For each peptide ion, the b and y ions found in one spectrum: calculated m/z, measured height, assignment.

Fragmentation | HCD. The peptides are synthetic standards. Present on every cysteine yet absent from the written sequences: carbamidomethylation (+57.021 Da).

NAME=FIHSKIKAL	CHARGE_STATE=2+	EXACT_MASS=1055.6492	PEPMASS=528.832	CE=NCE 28
m/e,Rel. Int.,Ion
203.14,134,y2+
261.16,80,b2+
331.23,72,y3+
398.22,219,b3+
398.76,999,y7++
427.77,150,b7++
455.30,86,y8++
463.28,317,b8++
485.25,52,b4+
572.41,48,y5+
659.45,283,y6+
726.43,105,b6+
796.50,373,y7+
854.52,55,b7+

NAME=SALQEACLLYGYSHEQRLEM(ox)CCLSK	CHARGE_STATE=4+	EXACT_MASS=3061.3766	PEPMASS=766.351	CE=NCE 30
m/e,Rel. Int.,Ion
147.11,78,y1+
159.08,392,b2+
234.14,87,y2+
272.16,234,b3+
347.23,39,y3+
400.22,89,b4+
507.26,25,y4+
529.26,63,b5+
565.25,27,y13+++
600.30,45,b6+
619.61,38,y14+++
638.61,82,y15+++
670.81,77,y10++
692.97,242,y16+++
730.66,171,y17+++
735.33,51,y11++
750.36,61,b19+++
768.36,110,y18+++
803.86,83,y12++
814.33,32,y6+
821.70,195,y19+++
845.38,180,y20+++
847.38,203,y13++
888.40,177,y21+++
925.92,175,b16++
928.91,101,y14++
931.08,67,y22+++
957.42,987,y15++
1038.95,999,y16++
1095.49,546,y17++
1152.03,230,y18++
1232.05,101,y19++
1267.57,112,y20++
1332.09,65,y21++

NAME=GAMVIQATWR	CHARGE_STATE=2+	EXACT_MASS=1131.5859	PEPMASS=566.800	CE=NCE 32
m/e,Rel. Int.,Ion
129.07,24,b2+
175.12,82,y1+
260.11,468,b3+
331.17,150,y5++
359.17,224,b4+
361.20,60,y2+
387.72,32,y6++
462.25,106,y3+
472.26,37,b5+
502.77,4,y8++
533.28,307,y4+
538.29,5,y9++
600.32,11,b6+
661.34,622,y5+
671.35,4,b7+
772.40,6,b8+
774.43,999,y6+
873.49,333,y7+
1004.53,53,y8+

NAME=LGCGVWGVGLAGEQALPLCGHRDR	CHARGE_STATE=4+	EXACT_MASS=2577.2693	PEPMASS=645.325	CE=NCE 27
m/e,Rel. Int.,Ion
171.11,74,b2+
175.12,55,y1+
331.14,19,b3+
337.50,22,y8+++
388.16,14,b4+
441.56,21,y11+++
446.25,14,y3+
487.23,113,b5+
503.58,16,y13+++
505.75,316,y8++
527.26,100,y14+++
562.29,243,y9++
564.96,30,y15+++
583.97,37,y16+++
597.81,349,y10++
616.99,57,y17+++
640.33,44,y5+
661.84,383,y11++
673.31,79,b6+
698.02,41,y19+++
726.36,169,y12++
730.33,135,b7+
754.87,999,y13++
790.39,656,y14++
829.40,111,b8+
846.93,99,y15++
875.44,373,y16++
886.42,246,b9+
924.98,47,y17++
953.49,36,y18++
999.51,99,b10+
1070.55,22,b11+
1256.61,19,b13+

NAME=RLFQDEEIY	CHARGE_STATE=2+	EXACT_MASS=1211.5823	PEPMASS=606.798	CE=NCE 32
m/e,Rel. Int.,Ion
182.08,286,y1+
270.19,23,b2+
295.17,130,y2+
330.68,10,b5++
395.20,9,b6++
417.26,39,b3+
545.32,67,b4+
660.35,157,b5+
789.39,203,b6+
918.43,999,b7+
1031.52,178,b8+

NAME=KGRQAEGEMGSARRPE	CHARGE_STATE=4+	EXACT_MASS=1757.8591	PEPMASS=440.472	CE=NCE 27
m/e,Rel. Int.,Ion
148.06,36,y1+
245.11,11,y2+
271.16,11,b5++
335.69,33,b6++
364.20,8,b7++
386.71,35,y7++
428.72,52,b8++
452.23,124,y8++
494.24,21,b9++
505.59,18,b14+++
516.75,27,y9++
522.75,13,b10++
525.25,17,y14+++
544.26,999,y15+++
545.26,334,y10++
609.78,67,y11++
645.30,20,y12++

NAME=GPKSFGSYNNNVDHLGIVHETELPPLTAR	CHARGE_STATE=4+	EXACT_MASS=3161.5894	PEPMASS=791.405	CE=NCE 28
m/e,Rel. Int.,Ion
155.08,158,b2+
175.12,102,y1+
283.18,150,b3+
327.70,246,y6++
370.21,111,b4+
517.28,54,b5+
557.34,156,y5+
632.34,95,y11++
654.39,999,y6+
661.33,34,b7+
679.67,44,b19+++
681.87,31,y12++
722.68,83,b20+++
756.37,117,b21+++
759.34,89,b14++
766.93,47,y14++
799.38,205,b22+++
823.47,51,y15++
824.39,46,b8+
837.08,49,b23+++
844.39,115,b16++
882.78,32,y24+++
892.00,113,y16++
896.52,137,y8+
900.94,83,b17++
939.47,47,b26+++
949.51,104,y17++
950.47,222,b18++
960.81,48,y26+++
997.57,271,y9+
999.04,33,y18++
1003.51,61,y27+++
1019.00,48,b19++
1052.48,42,b10+
1126.61,117,y10+
1170.11,37,y21++
1198.57,36,b22++

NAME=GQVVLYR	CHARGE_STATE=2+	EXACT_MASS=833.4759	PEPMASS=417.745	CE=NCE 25
m/e,Rel. Int.,Ion
175.12,83,y1+
186.09,734,b2+
275.67,20,y4++
285.16,168,b3+
325.21,14,y5++
338.18,123,y2+
384.22,12,b4+
451.27,370,y3+
497.31,3,b5+
550.33,819,y4+
649.40,999,y5+

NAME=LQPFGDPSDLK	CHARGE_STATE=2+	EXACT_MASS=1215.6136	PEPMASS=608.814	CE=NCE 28
m/e,Rel. Int.,Ion
147.11,14,y1+
242.15,395,b2+
260.20,55,y2+
339.20,3,b3+
375.22,2,y3+
439.72,7,y8++
462.26,3,y4+
488.24,677,y9++
552.27,6,y10++
559.31,238,y5+
658.32,2,b6+
674.34,9,y6+
731.36,101,y7+
878.43,66,y8+
975.48,999,y9+

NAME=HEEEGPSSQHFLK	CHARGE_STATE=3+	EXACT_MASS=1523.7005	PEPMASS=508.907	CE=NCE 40
m/e,Rel. Int.,Ion
147.11,742,y1+
204.14,46,y3++
260.20,215,y2+
263.10,31,b4++
267.11,882,b2+
272.67,43,y4++
380.21,219,y6++
383.65,32,b7++
396.15,376,b3+
407.27,249,y3+
500.76,41,y9++
525.19,275,b4+
544.32,262,y4+
559.73,109,b10++
582.22,999,b5+
759.41,210,y6+
766.30,62,b7+
846.45,251,y7+
943.50,60,y8+
981.39,171,b9+
1000.52,41,y9+

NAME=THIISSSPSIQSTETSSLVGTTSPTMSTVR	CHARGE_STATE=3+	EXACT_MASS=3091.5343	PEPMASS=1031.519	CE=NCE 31
m/e,Rel. Int.,Ion
175.12,65,y1+
239.11,245,b2+
274.19,34,y2+
352.20,352,b3+
462.27,39,y4+
465.28,165,b4+
552.31,77,b5+
576.31,32,b11++
639.35,44,b6+
726.38,210,b7+
734.87,87,b14++
785.39,65,b15++
791.41,411,y7+
878.44,337,y8+
910.46,69,b9+
979.49,269,y9+
1023.55,141,b10+
1080.54,265,y10+
1137.56,999,y11+
1151.61,179,b11+
1236.63,469,y12+
1238.64,84,b12+
1349.71,76,y13+
1436.74,46,y14+
1468.73,46,b14+
1523.77,58,y15+
1624.82,37,y16+

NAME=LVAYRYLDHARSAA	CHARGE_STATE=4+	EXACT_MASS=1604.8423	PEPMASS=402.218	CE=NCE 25
m/e,Rel. Int.,Ion
161.09,10,y2+
213.16,48,b2+
306.66,98,y6++
364.18,13,y7++
404.23,21,y4+
441.56,62,y11+++
465.24,999,y12+++
475.26,107,y5+
498.26,627,y13+++
502.25,10,y9++
580.30,20,y10++
612.32,37,y6+
661.83,86,y11++
697.35,113,y12++
727.35,18,y7+

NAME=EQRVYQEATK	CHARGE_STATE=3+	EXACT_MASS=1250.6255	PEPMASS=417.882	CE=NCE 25
m/e,Rel. Int.,Ion
147.11,440,y1+
248.16,468,y2+
258.11,93,b2+
288.65,45,y5++
319.20,615,y3+
414.21,49,b3+
419.72,56,y7++
448.24,999,y4+
497.77,415,y8++
513.28,127,b4+
561.80,257,y9++
576.30,676,y5+
676.34,138,b5+
739.36,336,y6+

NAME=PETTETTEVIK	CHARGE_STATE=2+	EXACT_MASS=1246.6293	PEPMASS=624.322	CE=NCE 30
m/e,Rel. Int.,Ion
147.11,177,y1+
227.10,739,b2+
260.20,145,y2+
328.15,199,b3+
359.27,93,y3+
429.20,30,b4+
488.31,34,y4+
558.24,45,b5+
589.36,83,y5+
659.29,27,b6+
690.40,196,y6+
760.34,9,b7+
819.45,189,y7+
889.38,99,b8+
920.49,318,y8+
988.45,79,b9+
1021.54,999,y9+
1101.53,25,b10+
1150.58,368,y10+